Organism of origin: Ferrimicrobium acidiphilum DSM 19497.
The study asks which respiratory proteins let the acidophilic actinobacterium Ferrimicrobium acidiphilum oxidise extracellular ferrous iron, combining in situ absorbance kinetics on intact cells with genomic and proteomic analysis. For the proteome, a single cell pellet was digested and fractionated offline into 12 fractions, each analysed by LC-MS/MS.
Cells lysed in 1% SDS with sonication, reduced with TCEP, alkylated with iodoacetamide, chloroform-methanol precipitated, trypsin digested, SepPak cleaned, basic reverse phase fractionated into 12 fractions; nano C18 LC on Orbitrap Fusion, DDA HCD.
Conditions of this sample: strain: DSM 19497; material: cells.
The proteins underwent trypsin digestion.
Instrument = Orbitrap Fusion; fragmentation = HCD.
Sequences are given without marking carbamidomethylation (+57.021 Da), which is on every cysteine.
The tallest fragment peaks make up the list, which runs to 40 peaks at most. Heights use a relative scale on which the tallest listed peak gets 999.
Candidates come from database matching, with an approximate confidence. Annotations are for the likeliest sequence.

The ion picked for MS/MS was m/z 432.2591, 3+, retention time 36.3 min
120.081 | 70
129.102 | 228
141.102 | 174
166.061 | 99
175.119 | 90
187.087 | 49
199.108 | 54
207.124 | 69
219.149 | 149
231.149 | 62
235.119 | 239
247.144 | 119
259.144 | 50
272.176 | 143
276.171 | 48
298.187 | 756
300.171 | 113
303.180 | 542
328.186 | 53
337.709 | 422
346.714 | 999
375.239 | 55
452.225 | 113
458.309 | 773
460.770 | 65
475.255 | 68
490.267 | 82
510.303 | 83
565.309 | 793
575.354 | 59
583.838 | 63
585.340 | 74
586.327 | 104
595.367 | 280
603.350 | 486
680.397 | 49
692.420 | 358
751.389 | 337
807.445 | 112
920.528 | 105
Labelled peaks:
346.714  y6^2
458.309  y4
298.187  y5^2
603.350  b5
692.420  y6
595.367  y5
235.119  internal PH
219.149  internal FV-28
247.144  internal FV
807.445  y7
920.528  y8
586.327  b5-17
175.119  y1
510.303  y9^2
585.340  b5-18
120.081  immonium F
207.124  internal PH-28
475.255  internal FVLD
460.770  y8^2
583.838  y10^2
575.354  a5
375.239  b3
328.186  internal VLD
259.144  b2-17
276.171  b2
Peptide matches:
  KFVLDPHGLLR 0.99
Modifications: none; Molecular formula: C61H99N17O14; Calculated mass: 1293.7557 Da; Share of listed intensity explained: 62%; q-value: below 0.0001; Taxon: Ferrimicrobium acidiphilum; Measured neutral mass: 1293.755 Da; Order not fixed by the main ion series: G8-L10